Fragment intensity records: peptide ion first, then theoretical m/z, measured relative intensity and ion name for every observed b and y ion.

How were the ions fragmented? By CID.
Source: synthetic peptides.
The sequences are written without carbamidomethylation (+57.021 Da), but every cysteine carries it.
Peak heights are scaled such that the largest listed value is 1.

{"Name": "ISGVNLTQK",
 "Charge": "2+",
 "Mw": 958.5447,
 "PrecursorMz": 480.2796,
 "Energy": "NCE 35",
 "Mz": [147.113, 201.123, 245.155, 258.145, 275.171, 302.177, 357.213, 376.219, 380.222, 423.738, 471.256, 489.303, 584.340, 603.346, 685.388, 702.414, 759.436, 813.446, 846.468],
 "rel_int": [0.027, 0.126, 0.010, 0.032, 0.018, 0.002, 0.070, 0.081, 0.091, 0.076, 1.000, 0.037, 0.029, 0.238, 0.025, 0.029, 0.586, 0.051, 0.254],
 "ion": ["y1", "b2", "y4^2+", "b3", "y2", "y5^2+", "b4", "y3", "y7^2+", "y8^2+", "b5", "y4", "b6", "y5", "b7", "y6", "y7", "b8", "y8"]}

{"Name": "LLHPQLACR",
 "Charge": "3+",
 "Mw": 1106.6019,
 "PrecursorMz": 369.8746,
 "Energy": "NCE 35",
 "Mz": [168.078, 175.119, 182.621, 203.597, 227.175, 231.147, 260.139, 295.176, 324.168, 335.150, 351.719, 364.234, 387.237, 406.187, 441.224, 461.287, 467.252, 497.766, 519.271, 589.346, 647.329, 702.430, 744.382, 773.467],
 "rel_int": [0.004, 0.012, 0.002, 0.031, 0.051, 0.005, 0.040, 0.152, 0.006, 0.227, 0.190, 0.776, 0.083, 0.401, 0.356, 0.014, 0.004, 1.000, 0.254, 0.126, 0.038, 0.043, 0.082, 0.003],
 "ion": ["y2^2+", "y1", "b3^2+", "y3^2+", "b2", "b4^2+", "y4^2+", "b5^2+", "y5^2+", "y2", "b6^2+", "b3", "b7^2+", "y3", "y7^2+", "b4", "b8^2+", "y8^2+", "y4", "b5", "y5", "b6", "y6", "b7"]}

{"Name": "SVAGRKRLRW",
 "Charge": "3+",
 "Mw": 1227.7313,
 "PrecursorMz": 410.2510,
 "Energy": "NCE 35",
 "Mz": [181.103, 187.108, 205.097, 258.145, 300.185, 315.166, 315.695, 361.198, 378.235, 379.743, 434.777, 457.793, 471.267, 474.282, 486.304, 521.823, 571.357, 630.383, 758.478],
 "rel_int": [0.006, 0.131, 0.113, 0.023, 0.030, 0.280, 0.280, 0.081, 0.075, 0.094, 0.096, 0.041, 0.017, 0.024, 0.016, 1.000, 0.035, 0.003, 0.007],
 "ion": ["y2^2+", "b2", "y1", "b3", "b6^2+", "b4", "y4^2+", "y2", "b7^2+", "y5^2+", "b8^2+", "y6^2+", "b5", "y3", "y7^2+", "y8^2+", "y9^2+", "y4", "y5"]}